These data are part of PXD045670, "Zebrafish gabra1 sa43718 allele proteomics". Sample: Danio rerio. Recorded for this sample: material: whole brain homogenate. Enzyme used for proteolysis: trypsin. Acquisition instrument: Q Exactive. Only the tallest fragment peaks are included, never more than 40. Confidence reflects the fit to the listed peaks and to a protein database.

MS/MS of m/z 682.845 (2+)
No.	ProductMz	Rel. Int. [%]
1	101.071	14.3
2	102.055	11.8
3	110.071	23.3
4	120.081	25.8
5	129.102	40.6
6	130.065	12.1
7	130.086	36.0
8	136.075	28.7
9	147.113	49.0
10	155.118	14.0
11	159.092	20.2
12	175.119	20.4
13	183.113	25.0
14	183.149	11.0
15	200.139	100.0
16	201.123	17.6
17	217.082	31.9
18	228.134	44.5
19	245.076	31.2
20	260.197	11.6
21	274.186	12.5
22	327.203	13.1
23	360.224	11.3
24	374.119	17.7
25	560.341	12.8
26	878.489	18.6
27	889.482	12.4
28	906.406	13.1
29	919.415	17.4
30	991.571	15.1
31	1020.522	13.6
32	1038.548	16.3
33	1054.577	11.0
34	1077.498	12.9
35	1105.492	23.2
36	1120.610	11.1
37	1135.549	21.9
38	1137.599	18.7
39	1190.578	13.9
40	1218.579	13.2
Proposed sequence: DEELFREWLK - very strong, 99%
Modified residues: none | Theoretical neutral mass: 1363.6772 Da | Matched intensity: 46% | Backbone bonds with an ion: 6 of 9 | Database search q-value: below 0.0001 | Neutral mass: 1363.675 Da
Peak labels:
102.055 → imm E
120.081 → imm F
129.102 → y1-H2O
130.086 → y1-NH3
147.113 → y1
159.092 → imm W
217.082 → a2
245.076 → b2
260.197 → y2
374.119 → b3
878.489 → y6
919.415 → b7
991.571 → y7
1077.498 → a8
1105.492 → b8
1120.610 → y8
1190.578 → a9
1218.579 → b9